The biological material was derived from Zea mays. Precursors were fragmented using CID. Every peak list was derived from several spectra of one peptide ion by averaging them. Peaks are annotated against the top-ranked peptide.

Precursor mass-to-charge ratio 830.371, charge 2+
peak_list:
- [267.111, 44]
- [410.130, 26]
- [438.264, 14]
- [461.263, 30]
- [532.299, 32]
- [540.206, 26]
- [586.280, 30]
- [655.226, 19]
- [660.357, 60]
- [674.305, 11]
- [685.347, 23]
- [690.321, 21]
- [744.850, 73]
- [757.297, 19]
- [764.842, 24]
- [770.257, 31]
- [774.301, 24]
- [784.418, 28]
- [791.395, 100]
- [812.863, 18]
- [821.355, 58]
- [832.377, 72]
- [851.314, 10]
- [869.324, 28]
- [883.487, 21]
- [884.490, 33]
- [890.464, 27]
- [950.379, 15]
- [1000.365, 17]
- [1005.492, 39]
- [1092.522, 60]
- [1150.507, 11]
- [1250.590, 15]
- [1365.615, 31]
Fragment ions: 791.40 (y8), 660.36 (y7), 1092.52 (y11), 821.36 (parent-H2O(2+)), 267.11 (a2), 1005.49 (y10), 532.30 (y6), 1365.62 (y14), 770.26 (b7), 461.26 (y5), 869.32 (b8), 890.46 (y9), 410.13 (b3), 764.84 (y15(2+)), 655.23 (b6), 1000.37 (b9), 1250.59 (y13), 674.31 (y14-H2O(2+)), 851.31 (b8-H2O)
Assignment: MYDGTSDVMQAGGTVK
Confidence in the match: 0.99
Mods: none | Calculated mass: 1658.7280 Da | Intensity explained: 61% | Backbone bonds with an ion: 10 of 15 | Order taken from the database: G4-T5, G12-K16